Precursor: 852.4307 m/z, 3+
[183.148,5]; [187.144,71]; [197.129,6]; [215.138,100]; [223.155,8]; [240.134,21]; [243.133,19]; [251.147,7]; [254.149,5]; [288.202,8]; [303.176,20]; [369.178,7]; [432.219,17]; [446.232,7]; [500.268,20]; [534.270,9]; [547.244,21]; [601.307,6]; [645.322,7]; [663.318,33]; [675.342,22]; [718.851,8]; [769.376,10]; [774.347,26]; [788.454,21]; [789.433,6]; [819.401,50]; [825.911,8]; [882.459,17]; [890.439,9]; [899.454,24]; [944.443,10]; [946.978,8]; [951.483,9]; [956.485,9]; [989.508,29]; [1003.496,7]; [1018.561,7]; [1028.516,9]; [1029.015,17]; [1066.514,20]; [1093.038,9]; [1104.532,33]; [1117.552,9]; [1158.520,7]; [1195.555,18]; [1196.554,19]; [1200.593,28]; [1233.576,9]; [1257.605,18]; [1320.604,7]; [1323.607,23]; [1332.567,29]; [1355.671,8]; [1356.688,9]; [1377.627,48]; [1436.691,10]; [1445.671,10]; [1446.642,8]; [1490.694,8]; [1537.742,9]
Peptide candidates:
1) LEKEYELLTLQEDYIKDEQR: 99%
PTMs: none
Elemental formula: C113H179N27O40
Calculated monoisotopic mass: 2554.2803 Da
Mass error: -3.9 ppm
Source protein: 26S proteasome regulatory subunit 6B homolog (RPT3, P33298)
Precursor neutral mass: 2554.270 Da
Ion assignments: 215.138 a2+ | 1323.607 y10+ | 675.342 y5+ | 547.244 y4+ | 500.268 b4+ | 303.176 y2+ | 1066.514 y8+ | 243.133 b2+ | 1196.554 y9+ M+1 | 1195.555 y9+ | 432.219 y3+ | 882.459 y14++ | 1029.015 y16++ M+1 | 1436.691 y11+ | 769.376 y12++ | 1028.516 y16++ | 1093.038 y17++ | 951.483 y7+ | 1537.742 y12+ | 825.911 y13++ | 718.851 y11++ | 946.978 y15++ | 645.322 b5-H2O+

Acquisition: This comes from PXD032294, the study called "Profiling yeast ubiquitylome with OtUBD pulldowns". Sample: Saccharomyces cerevisiae. The sample: material: whole cell lysate, affinity pulldown eluate; medium: YPD; time: mid-exponential phase. The proteins underwent trypsin digestion. The data come from Q Exactive.